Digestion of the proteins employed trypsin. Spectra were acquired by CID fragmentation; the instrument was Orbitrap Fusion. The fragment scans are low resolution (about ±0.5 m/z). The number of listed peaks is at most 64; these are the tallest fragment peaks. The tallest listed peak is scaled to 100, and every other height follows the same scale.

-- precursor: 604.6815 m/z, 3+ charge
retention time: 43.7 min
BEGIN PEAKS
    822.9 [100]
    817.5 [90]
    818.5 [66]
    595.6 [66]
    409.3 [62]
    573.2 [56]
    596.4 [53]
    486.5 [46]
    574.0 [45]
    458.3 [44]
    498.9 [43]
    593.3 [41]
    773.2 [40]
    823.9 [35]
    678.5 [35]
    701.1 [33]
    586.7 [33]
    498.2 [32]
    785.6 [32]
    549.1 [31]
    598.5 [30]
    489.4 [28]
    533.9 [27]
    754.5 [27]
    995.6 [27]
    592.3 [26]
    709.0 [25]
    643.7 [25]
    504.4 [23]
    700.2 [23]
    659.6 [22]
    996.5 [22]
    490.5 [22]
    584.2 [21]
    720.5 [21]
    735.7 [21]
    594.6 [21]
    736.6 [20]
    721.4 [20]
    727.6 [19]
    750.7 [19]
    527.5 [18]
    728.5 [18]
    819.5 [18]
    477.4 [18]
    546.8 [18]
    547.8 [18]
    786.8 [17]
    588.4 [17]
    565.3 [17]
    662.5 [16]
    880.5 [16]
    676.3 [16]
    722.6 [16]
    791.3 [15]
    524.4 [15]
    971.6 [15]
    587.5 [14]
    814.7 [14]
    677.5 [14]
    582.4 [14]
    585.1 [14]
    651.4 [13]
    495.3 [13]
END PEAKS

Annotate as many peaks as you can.
458.3 (y4); 573.2 (y5); 720.5 (y6); 817.5 (y7); 595.6 (y10++); 659.6 (y11++); 709.0 (y12++); 773.2 (y13++); 822.9 (y14++); 495.3 (b5); 995.6 (b9); 498.2 (b9++); 727.6 (b13++); 477.4 (b5-H2O); 546.8 (b10++ or b15+++); 996.5 (b9 isotope)

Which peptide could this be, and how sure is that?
{"PAVKVKENEPFDVALR": "high, 99%"}

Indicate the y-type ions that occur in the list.
y4, y5, y6, y7, y10, y11, y12, y13 and y14.